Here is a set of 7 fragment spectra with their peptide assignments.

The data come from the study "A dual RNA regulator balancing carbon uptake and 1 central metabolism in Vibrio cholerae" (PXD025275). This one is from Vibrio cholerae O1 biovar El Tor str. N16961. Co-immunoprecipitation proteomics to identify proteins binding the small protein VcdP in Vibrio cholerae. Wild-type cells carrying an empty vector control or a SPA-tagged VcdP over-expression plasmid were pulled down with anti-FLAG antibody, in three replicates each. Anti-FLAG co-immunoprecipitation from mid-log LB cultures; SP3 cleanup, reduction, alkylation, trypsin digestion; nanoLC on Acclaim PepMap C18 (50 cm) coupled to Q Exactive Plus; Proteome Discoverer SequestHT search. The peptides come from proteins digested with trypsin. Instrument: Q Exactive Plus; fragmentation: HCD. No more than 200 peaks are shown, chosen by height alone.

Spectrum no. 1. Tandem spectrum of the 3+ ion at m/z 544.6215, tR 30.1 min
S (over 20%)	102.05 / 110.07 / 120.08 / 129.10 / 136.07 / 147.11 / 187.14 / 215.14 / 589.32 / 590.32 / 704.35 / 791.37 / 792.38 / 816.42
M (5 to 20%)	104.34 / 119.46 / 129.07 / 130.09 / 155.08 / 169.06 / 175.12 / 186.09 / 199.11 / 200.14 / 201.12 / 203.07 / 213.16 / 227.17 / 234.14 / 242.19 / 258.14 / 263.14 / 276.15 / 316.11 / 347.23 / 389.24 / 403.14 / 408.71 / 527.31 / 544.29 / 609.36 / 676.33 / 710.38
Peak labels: 147.11 y1 +K | 276.15 y2 +E | 389.24 y3 +I | 589.32 y5 +AE | 704.35 y6 +D | 791.37 y7 +S | 215.14 b2 +IT | 129.10 y1-H2O | 130.09 y1-NH3 | 258.14 y2-H2O | 710.38 b8-H2O | 187.14 a2 | 816.42 precursor 2+ | 201.12 int LS | 203.07 int SD | 316.11 int DAE | 403.14 int SDAE | 102.05 immonium E | 590.32 y5 iso1 | 792.38 y7 iso1
Peptide matches:
#1 ITIQASGGLSDAEIEK	90%
Precursor error: +0.8 ppm
Matched intensity: 66%
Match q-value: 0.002
Measured neutral mass: 1630.843 Da
Order not shown by the fragments: I1-T2, I3-L9, A12-E13

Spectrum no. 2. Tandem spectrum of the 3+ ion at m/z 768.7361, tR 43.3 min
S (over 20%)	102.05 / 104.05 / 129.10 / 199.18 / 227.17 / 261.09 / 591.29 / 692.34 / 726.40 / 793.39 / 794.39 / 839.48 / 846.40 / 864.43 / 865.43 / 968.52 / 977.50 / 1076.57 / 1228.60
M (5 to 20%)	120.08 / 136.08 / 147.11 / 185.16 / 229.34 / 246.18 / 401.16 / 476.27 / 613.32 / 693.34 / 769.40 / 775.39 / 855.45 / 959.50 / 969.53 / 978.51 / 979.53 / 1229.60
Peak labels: 147.11 y1 +K | 246.18 y2 +V | 476.27 y4 +TE | 591.29 y5 +D | 692.34 y6 +T | 793.39 y7 +T | 864.43 y8 +A | 977.50 y9 +L | 693.34 y19 3+ | 227.17 b2 +IL | 613.32 b6 | 726.40 b7 +L | 839.48 b8 +I | 968.52 b9 +E | 1228.60 b11 +ME | 129.10 y1-H2O | 959.50 y9-H2O | 199.18 a2 | 261.09 int EM | 401.16 int DDGL | 102.05 immonium E | 104.05 immonium M | 794.39 y7 iso1 | 865.43 y8 iso1 | 969.53 b9 iso1 | 978.51 y9 iso1 | 1229.60 b11 iso1
Peptide matches:
#1 ILVDDGLIEMEVLATTDTEVK	99%
Precursor error: +2.0 ppm
Matched intensity: 86%
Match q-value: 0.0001
Measured neutral mass: 2303.186 Da
Order not shown by the fragments: V3-G6, M10-E11, T18-E19

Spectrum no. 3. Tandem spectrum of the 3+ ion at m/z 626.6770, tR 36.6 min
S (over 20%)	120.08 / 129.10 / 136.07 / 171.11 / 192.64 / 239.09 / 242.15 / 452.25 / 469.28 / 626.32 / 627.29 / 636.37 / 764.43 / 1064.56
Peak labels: 452.25 y4 | 636.37 y6 +AI | 764.43 y7 +Q | 1064.56 y11 | 171.11 b2 +LG | 242.15 b3 +A | 469.28 b6 +AGV | 129.10 y1-H2O | 120.08 immonium F
Peptide matches:
#1 LGAAGVVM[+15.9949]VSGGVQAIFGTK	90%
Precursor error: +0.6 ppm
Matched intensity: 64%
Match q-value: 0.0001
Measured neutral mass: 1877.009 Da
Order not shown by the fragments: L1-G2, A4-V6, V7-V9, S10-V13, A15-I16, F17-K20

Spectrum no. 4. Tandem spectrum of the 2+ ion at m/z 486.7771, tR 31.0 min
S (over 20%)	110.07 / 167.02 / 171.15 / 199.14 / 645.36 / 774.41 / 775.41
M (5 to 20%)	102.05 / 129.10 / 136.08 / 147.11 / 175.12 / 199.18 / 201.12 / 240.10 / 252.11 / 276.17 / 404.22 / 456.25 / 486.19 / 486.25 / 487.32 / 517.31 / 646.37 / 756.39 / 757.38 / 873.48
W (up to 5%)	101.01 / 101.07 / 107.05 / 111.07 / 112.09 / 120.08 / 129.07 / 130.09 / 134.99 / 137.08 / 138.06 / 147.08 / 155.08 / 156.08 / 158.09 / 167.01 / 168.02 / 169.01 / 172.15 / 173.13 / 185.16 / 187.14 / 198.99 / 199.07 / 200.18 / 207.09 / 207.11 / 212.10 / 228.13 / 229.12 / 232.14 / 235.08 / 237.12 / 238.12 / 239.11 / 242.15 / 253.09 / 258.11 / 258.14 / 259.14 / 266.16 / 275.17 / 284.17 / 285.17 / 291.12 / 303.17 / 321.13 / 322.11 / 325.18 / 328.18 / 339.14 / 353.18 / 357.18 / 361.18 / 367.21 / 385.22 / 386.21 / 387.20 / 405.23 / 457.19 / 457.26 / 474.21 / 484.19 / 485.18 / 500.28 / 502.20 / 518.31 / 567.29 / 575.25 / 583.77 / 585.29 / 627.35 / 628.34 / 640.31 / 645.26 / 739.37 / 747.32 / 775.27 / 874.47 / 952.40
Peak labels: 175.12 y1 +R | 276.17 y2 +T | 404.22 y3 +Q | 517.31 y4 +I | 645.36 y5 +Q | 774.41 y6 +E | 873.48 y7 +V | 199.14 b2 +VV | 328.18 b3 +E | 158.09 y1-NH3 | 259.14 y2-NH3 | 386.21 y3-H2O | 387.20 y3-NH3 | 500.28 y4-NH3 | 627.35 y5-H2O | 628.34 y5-NH3 | 756.39 y6-H2O | 757.38 y6-NH3 | 171.15 a2 | 201.12 int VE-CO | 229.12 int VE | 240.10 int EQ-H2O | 242.15 int QI | 258.11 int EQ | 357.18 int VEQ | 101.07 immonium Q | 102.05 immonium E | 112.09 immonium R-NH3 | 172.15 a2 iso1 | 405.23 y3 iso1 | 518.31 y4 iso1 | 646.37 y5 iso1 | 775.41 y6 iso1
Peptide matches:
#1 VVEQIQTR	99%
Precursor error: -0.4 ppm
Matched intensity: 62%
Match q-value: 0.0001
Measured neutral mass: 971.540 Da
Order not shown by the fragments: none

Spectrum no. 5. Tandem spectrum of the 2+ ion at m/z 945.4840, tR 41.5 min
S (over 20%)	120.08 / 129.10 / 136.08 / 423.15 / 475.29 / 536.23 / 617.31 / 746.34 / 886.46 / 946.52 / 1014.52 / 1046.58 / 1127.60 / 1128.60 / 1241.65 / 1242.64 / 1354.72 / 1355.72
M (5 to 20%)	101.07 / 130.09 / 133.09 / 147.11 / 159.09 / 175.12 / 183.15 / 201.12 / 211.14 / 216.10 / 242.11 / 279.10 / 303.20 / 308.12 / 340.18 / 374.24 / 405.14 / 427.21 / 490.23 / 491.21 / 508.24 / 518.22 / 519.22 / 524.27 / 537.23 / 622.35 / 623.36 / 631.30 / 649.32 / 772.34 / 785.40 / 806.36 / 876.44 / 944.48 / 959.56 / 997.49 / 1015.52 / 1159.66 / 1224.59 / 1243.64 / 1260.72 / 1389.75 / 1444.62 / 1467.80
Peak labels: 147.11 y1 +K | 303.20 y3 +GV | 374.24 y4 +A | 475.29 y5 +T | 622.35 y6 +F | 785.40 y7 +Y | 886.46 y8 +T | 1014.52 y9 +Q | 1127.60 y10 +L | 1241.65 y11 +N | 1354.72 y12 +L | 1467.80 y13 +L | 308.12 b3 +SGY | 423.15 b4 +D | 536.23 b5 +L | 649.32 b6 +L | 876.44 b8 +NL | 129.10 y1-H2O | 130.09 y1-NH3 | 997.49 y9-NH3 | 405.14 b4-H2O | 518.22 b5-H2O | 631.30 b6-H2O | 746.34 b7-NH3 | 508.24 a5 | 279.10 int YD | 101.07 immonium Q | 120.08 immonium F | 136.08 immonium Y | 519.22 b5-H2O iso1 | 537.23 b5 iso1 | 1015.52 y9 iso1 | 1128.60 y10 iso1 | 1355.72 y12 iso1
Peptide matches:
#1 SGYDLLNLQTYFTAGVK	99%
Precursor error: -1.9 ppm
Matched intensity: 66%
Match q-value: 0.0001
Measured neutral mass: 1888.953 Da
Order not shown by the fragments: S1-Y3, G15-V16

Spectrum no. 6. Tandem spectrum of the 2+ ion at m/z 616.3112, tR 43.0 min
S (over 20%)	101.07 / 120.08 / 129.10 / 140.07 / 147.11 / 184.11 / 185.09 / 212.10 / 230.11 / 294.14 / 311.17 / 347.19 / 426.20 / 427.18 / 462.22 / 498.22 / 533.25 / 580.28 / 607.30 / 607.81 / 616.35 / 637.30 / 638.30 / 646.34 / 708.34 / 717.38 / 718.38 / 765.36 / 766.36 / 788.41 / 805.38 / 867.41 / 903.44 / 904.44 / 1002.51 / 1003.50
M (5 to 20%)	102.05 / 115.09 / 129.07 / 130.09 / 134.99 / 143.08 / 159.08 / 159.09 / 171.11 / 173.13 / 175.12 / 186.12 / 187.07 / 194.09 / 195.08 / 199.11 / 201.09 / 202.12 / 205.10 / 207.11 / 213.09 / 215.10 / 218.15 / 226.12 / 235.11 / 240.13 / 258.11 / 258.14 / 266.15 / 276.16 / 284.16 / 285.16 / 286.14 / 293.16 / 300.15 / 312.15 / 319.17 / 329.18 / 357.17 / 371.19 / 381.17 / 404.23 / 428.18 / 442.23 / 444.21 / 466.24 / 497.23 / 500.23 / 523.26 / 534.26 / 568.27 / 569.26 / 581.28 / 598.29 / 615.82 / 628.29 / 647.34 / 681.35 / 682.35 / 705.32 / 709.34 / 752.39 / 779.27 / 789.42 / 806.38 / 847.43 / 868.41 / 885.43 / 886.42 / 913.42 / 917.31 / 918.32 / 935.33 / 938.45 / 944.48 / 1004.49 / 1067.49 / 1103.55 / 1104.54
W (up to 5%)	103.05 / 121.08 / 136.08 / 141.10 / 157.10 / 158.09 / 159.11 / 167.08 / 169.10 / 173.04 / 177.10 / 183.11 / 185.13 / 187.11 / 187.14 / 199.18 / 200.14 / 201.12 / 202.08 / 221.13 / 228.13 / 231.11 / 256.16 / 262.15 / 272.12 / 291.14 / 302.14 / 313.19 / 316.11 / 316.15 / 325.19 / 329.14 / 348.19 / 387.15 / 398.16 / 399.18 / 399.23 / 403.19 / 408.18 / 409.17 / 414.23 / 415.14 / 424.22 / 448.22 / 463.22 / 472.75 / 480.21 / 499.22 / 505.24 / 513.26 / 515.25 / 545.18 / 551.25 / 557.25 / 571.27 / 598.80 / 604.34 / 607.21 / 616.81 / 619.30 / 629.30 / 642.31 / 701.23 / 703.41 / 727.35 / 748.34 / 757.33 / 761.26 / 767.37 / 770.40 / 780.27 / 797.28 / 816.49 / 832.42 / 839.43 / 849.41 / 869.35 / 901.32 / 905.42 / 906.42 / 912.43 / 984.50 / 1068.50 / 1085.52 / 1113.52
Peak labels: 147.11 y1 +K | 276.16 y2 +E | 347.19 y3 +A | 462.22 y4 +D | 533.25 y5 +A | 646.34 y6 +L | 717.38 y7 +A | 788.41 y8 +A | 903.44 y9 +D | 1002.51 y10 +V | 1103.55 y11 +T | 230.11 b2 +QT | 329.18 b3 +V | 444.21 b4 +D | 770.40 b8 | 885.43 b9 +D | 129.10 y1-H2O | 130.09 y1-NH3 | 258.14 y2-H2O | 886.42 y9-NH3 | 984.50 y10-H2O | 212.10 b2-H2O | 213.09 b2-NH3 | 311.17 b3-H2O | 312.15 b3-NH3 | 426.20 b4-H2O | 427.18 b4-NH3 | 497.23 b5-H2O | 498.22 b5-NH3 | 568.27 b6-H2O | 569.26 b6-NH3 | 681.35 b7-H2O | 752.39 b8-H2O | 867.41 b9-H2O | 938.45 b10-H2O | 101.07 a1 | 202.12 a2 | 607.30 precursor-H2O 2+ | 115.09 int AA-CO | 143.08 int AA | 159.08 int DA-CO | 173.13 int TV-CO | 183.11 int TV-H2O | 185.13 int AL | 187.07 int DA | 187.11 int VD-CO | 201.09 int AE | 201.12 int TV | 215.10 int VD | 256.16 int AAL | 258.11 int DAA | 286.14 int VDA | 300.15 int LAD | 316.11 int DAE | 316.15 int TVD | 357.17 int VDAA | 371.19 int DAAL | 387.15 int ADAE | 102.05 immonium E | 231.11 b2 iso1 | 348.19 y3 iso1 | 428.18 b4-NH3 iso1 | 463.22 y4 iso1 | 499.22 b5-NH3 iso1 | 534.26 y5 iso1 | 607.81 precursor-H2O 2+ iso1 | 647.34 y6 iso1 | 718.38 y7 iso1 | 789.42 y8 iso1 | 868.41 b9-H2O iso1 | 904.44 y9 iso1 | 1003.50 y10 iso1 | 1104.54 y11 iso1
Peptide matches:
#1 QTVDAALADAEK	99%
Precursor error: -1.1 ppm
Matched intensity: 57%
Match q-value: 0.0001
Measured neutral mass: 1230.608 Da
Order not shown by the fragments: none

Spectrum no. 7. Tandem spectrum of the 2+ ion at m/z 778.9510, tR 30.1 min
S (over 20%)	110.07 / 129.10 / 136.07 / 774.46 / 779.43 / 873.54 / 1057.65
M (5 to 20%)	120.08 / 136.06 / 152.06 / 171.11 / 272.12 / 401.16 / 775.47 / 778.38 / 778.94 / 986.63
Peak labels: 774.46 y7 | 873.54 y8 +V | 986.63 y9 +I | 1057.65 y10 +A | 272.12 b3 +VGD | 401.16 b4 +E | 129.10 a2 | 171.11 int VA | 775.47 y7 iso1
Peptide matches:
#1 VGDEVAIVGIKETVK	90%
Precursor error: +3.4 ppm
Matched intensity: 45%
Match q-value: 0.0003
Measured neutral mass: 1555.887 Da
Order not shown by the fragments: V1-D3, G9-K15